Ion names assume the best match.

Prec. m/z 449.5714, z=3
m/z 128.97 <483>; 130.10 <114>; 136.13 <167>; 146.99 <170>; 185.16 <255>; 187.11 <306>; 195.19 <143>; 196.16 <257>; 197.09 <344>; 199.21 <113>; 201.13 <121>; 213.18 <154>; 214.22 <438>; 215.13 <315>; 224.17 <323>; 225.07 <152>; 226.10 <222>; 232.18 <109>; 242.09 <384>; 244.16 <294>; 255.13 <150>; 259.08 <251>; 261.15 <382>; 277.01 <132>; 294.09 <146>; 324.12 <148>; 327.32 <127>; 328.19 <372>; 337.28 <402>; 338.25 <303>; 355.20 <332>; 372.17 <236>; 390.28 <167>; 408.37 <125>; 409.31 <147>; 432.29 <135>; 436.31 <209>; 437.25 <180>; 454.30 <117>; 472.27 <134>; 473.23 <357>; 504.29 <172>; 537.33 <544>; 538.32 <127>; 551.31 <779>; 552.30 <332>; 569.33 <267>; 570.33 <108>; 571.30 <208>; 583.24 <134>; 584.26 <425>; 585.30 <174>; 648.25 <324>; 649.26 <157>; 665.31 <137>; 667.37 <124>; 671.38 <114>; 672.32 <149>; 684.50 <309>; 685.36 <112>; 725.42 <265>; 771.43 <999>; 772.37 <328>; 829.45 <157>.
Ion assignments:
y1 +K: 146.99
y2 +N: 261.15
y3 +E: 390.28
y4 +M[+15.9949]: 537.33
y5 +Q: 665.31
b2 +QI: 242.09
b3 +L: 355.20
b4 +V: 454.30
b5 +D: 569.33
y2-NH3: 244.16
y3-H2O: 372.17
b2-H2O: 224.17
b4-H2O: 436.31
a2: 214.22
a3: 327.32
y4+i: 538.32
b5+i: 570.33
Leading candidate: QILVDLQM[+15.9949]ENK
Confidence: high
Modifications: oxidation on M8
Formula: C57H99N15O20S
Calculated monoisotopic mass: 1345.6912 Da
Intensity explained: 28%
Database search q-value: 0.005
Order taken from the database: Q1-I2

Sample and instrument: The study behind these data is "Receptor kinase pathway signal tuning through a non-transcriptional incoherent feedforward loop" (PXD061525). Source organism: Arabidopsis thaliana. Protein digestion was performed with trypsin. Measured on Orbitrap Fusion. The fragment scans are low resolution (about ±0.5 m/z).